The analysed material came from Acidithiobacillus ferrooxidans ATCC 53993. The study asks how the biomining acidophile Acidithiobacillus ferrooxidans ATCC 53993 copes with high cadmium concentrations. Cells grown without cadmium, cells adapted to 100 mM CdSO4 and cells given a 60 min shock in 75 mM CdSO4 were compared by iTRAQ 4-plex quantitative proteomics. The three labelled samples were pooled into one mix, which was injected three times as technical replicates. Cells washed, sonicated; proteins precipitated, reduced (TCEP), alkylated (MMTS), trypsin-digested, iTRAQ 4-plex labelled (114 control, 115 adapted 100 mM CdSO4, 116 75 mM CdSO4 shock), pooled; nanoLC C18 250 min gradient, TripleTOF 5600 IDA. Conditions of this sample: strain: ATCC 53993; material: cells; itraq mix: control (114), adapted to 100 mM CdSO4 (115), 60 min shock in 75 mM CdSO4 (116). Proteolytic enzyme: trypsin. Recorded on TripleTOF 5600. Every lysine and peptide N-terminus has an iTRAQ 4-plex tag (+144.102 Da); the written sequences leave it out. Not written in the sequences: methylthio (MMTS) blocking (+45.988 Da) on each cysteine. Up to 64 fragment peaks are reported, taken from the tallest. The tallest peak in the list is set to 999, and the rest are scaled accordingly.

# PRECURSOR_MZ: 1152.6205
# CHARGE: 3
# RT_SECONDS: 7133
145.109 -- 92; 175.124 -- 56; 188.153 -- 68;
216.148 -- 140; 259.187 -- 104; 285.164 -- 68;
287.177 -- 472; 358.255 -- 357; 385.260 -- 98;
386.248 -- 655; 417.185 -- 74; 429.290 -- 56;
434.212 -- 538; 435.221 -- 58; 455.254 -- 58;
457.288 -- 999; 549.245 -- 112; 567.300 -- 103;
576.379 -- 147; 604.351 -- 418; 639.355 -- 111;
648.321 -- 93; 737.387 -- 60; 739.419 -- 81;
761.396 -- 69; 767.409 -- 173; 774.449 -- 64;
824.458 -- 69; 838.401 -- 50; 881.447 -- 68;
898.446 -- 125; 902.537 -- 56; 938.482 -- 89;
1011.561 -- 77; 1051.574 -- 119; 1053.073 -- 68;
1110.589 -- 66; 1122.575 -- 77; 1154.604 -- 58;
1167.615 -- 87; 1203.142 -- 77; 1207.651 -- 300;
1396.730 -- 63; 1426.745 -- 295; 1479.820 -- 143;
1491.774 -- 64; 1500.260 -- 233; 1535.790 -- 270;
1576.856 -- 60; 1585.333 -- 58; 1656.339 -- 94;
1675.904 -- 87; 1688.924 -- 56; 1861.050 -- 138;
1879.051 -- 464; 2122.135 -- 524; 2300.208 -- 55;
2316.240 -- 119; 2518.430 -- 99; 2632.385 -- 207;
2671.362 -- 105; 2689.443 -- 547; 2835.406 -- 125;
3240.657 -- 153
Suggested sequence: AAVAFYGGGIAPDQDSVGRKPVLHLVDQMR
Probability: 0.99
Modifications: only the fixed ones; Calculated monoisotopic mass: 3454.8387 Da; Error: +0.3 ppm; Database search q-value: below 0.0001; Source protein: Dienelactone hydrolase family protein (DN052_14775, A0A2W1JZP9); Position in protein: 136-165; Taxon: Acidithiobacillus ferrooxidans
What each peak is: 434.212: y3, 549.245: y4, 648.321: y5, 761.396: y6, 898.446: y7, 1110.589: y9, 1207.651: y10, 1479.820: y11, 1879.051: y15, 2122.135: y17, 1167.615: y19^2+, 1203.142: y20^2+, 2632.385: y23, 2689.443: y24, 1426.745: y25^2+, 1500.260: y26^2+, 1535.790: y27^2+, 1585.333: y28^2+, 3240.657: y29, 216.148: b1, 287.177: b2, 386.248: b3, 457.288: b4, 604.351: b5, 767.409: b6, 824.458: b7, 881.447: b8, 938.482: b9, 1051.574: b10, 1122.575: b11, 417.185: y3-17, 1861.050: y15-18, 1053.073: y17-17^2+, 2316.240: y19-18, 2671.362: y24-18, 2835.406: y25-17, 1491.774: y26-17^2+, 1576.856: y28-17^2+, 188.153: a1, 259.187: a2, 358.255: a3, 429.290: a4, 739.419: a6, 145.109: tag ion